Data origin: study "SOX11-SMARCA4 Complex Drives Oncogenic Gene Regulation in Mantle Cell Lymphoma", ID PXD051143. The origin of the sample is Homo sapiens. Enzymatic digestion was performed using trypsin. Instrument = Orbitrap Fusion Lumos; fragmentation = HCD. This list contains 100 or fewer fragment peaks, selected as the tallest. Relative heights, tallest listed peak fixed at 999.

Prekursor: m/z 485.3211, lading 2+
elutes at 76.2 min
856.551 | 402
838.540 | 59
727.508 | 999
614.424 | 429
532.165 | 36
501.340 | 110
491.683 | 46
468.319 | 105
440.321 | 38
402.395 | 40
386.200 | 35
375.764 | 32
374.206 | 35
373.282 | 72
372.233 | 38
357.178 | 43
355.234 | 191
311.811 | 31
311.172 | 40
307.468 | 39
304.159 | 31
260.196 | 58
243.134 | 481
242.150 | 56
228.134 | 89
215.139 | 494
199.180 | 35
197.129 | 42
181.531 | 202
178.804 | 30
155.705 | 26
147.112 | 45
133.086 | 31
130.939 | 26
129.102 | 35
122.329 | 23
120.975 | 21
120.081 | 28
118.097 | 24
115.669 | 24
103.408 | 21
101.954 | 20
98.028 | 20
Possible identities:
1. LEILQIIK [firm]
Modified residues: none | Monoisotopic mass: 968.6270 Da | Precursor mass error: +0.6 ppm | Share of listed intensity explained: 76% | Backbone bonds with an ion: 7 of 7 | Neutral mass: 968.628 Da | Stretches of unproven order: none
Explained peaks: 129.102 = y(1)-H2O+; 147.112 = y(1)+; 215.139 = a(2)+; 242.150 = int LQ; 243.134 = b(2)+; 260.196 = y(2)+; 355.234 = int ILQ; 373.282 = y(3)+; 468.319 = int ILQI; 501.340 = y(4)+; 614.424 = y(5)+; 727.508 = y(6)+; 838.540 = y(7)-H2O+; 856.551 = y(7)+